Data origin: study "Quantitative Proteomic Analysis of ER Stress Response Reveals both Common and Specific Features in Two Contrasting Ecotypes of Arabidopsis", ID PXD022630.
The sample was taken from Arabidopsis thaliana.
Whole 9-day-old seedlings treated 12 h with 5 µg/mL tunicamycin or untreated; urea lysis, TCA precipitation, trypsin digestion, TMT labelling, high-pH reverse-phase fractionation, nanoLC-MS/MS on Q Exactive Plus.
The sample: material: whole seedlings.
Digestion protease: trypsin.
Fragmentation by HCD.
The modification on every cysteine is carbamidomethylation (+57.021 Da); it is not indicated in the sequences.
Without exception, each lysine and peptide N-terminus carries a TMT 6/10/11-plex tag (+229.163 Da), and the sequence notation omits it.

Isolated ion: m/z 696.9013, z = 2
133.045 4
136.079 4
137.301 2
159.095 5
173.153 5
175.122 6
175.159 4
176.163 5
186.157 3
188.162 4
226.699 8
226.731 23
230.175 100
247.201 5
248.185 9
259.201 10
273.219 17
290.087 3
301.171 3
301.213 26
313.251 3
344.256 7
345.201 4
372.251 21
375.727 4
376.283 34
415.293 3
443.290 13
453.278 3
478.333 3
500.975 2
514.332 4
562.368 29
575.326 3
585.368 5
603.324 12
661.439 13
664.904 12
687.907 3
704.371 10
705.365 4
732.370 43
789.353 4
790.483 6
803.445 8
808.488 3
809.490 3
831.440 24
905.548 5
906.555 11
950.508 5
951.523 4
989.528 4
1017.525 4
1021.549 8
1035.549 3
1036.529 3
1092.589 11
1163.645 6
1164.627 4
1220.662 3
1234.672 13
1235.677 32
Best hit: AAACEVWK
Confidence in the match: 99%
Other contenders: none found
Modifications: only the fixed ones; Elemental formula: C57[13C]8H103N13[15N]2O16S; Calculated mass: 1391.7637 Da; Precursor error: +17.5 ppm; Intensity explained: 66%; Cleavages seen: 7 of 7; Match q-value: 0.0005; Protein's organism: Arabidopsis thaliana; Neutral mass: 1391.788 Da; Termini: one end was not made by the enzyme; Stretches of unproven order: none
Assignments: [(133.045, "imm C(cam)"), (159.095, "imm W"), (230.175, "whole tag"), (273.219, "a1"), (290.087, "int(CE)"), (301.213, "b1"), (344.256, "a2"), (372.251, "b2"), (376.283, "y1"), (415.293, "a3"), (443.290, "b3"), (562.368, "y2"), (575.326, "a4"), (603.324, "b4"), (661.439, "y3"), (687.907, "precursor-H2O²⁺"), (704.371, "a5"), (705.365, "a5 M+1"), (732.370, "b5"), (790.483, "y4"), (803.445, "a6"), (831.440, "b6"), (950.508, "y5"), (951.523, "y5 M+1"), (989.528, "a7"), (1017.525, "b7"), (1021.549, "y6"), (1092.589, "y7")]